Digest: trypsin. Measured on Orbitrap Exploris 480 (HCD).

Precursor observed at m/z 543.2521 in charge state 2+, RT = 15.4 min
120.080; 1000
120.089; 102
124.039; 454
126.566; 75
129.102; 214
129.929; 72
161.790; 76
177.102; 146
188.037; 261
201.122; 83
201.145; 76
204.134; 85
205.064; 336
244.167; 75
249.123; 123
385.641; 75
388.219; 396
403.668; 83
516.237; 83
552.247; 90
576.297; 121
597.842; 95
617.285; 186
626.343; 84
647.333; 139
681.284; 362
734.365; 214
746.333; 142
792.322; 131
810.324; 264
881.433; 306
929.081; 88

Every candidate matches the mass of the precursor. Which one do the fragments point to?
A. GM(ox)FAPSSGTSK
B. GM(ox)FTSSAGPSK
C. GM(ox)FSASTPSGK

GM(ox)FSASTPSGK, labeled C. b and y ions matched to peaks: 3 for A, 4 for B and 7 for C.

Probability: 0.99
Fragment matches:
mz,ion
204.134,y2
388.219,y4
576.297,y6
647.333,y7
734.365,y8
881.433,y9
205.064,b2
129.102,y1-H2O
120.080,Imm-F